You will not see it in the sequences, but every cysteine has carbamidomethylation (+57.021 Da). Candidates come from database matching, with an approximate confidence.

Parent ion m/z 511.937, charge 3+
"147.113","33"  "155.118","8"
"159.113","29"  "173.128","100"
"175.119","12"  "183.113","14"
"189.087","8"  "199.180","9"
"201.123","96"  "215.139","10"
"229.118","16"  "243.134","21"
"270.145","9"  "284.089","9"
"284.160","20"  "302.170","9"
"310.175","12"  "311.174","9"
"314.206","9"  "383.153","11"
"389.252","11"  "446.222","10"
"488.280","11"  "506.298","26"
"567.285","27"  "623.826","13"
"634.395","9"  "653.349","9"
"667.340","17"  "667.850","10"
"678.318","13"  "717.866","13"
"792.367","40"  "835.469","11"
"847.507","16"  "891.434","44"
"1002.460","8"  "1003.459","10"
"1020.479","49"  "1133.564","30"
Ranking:
#1 VTSLLEVNCENKK | 99%
Modified residues: only the fixed ones; Molecular formula: C64H112N18O23S; Share of listed intensity explained: 77%; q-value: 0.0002; Protein: Platelet glycoprotein Ib alpha chain (Gp1ba, O35930); Taxon: Mus musculus
Identified fragments: 147.113 y(1) | 389.252 y(3) | 678.318 y(5) | 792.367 y(6) | 891.434 y(7) | 446.222 y(7)++ | 1020.479 y(8) | 1133.564 y(9) | 567.285 y(9)++ | 623.826 y(10)++ | 667.340 y(11)++ | 717.866 y(12)++ | 201.123 b(2) | 1002.460 y(8)-H2O | 1003.459 y(8)-NH3 | 183.113 b(2)-H2O | 270.145 b(3)-H2O | 173.128 a(2) | 189.087 internal TS | 215.139 internal LE-CO | 229.118 internal EV | 243.134 internal LE | 284.160 internal TSL-H2O | 302.170 internal TSL | 314.206 internal SLL

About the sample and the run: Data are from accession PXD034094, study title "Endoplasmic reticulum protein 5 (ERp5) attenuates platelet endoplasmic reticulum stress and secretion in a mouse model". Organism of origin: Mus musculus. Sample conditions: genotype: wild type; material: platelet releasate; treatment: thrombin 0.5 U/ml; time: 5 min; sex: male. enzyme=trypsin. For these measurements the instrument was Q Exactive HF and fragmentation was done by HCD.